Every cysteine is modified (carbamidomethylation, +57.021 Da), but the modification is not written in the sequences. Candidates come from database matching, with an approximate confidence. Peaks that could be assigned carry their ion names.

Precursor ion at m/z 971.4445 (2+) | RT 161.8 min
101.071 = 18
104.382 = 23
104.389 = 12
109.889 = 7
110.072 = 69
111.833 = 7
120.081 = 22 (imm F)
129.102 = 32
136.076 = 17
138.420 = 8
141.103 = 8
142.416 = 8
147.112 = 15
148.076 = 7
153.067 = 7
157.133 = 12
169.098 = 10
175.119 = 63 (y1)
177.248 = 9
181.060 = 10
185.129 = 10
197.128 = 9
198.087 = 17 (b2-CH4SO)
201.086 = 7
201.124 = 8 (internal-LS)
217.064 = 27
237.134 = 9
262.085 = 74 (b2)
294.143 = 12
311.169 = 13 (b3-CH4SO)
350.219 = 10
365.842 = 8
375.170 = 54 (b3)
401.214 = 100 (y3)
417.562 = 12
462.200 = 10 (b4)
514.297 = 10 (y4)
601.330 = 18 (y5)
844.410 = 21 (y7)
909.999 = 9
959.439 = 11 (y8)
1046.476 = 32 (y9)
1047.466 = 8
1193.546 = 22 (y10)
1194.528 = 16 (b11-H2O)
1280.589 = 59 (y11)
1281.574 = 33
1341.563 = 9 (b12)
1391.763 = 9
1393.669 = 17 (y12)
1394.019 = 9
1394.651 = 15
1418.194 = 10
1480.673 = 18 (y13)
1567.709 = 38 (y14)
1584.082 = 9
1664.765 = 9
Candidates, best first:
#1 M(ox)NLSSLSFSDNESIPER | 99%
Error: -2.1 ppm; Backbone bonds with an ion: 13 of 16; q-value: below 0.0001; Protein match: Raf-like protein (L490_4168, A0ABR4RHJ3); Position in protein: 1-17; Stretches of unproven order: M1-N2, N11-E12, P15-E16

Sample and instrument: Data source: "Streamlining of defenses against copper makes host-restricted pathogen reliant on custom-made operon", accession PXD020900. Sample species: Bordetella bronchiseptica. Recorded for this sample: material: cells; medium: Stainer-Scholte medium. Digestion protease: trypsin. Instrument | Q Exactive.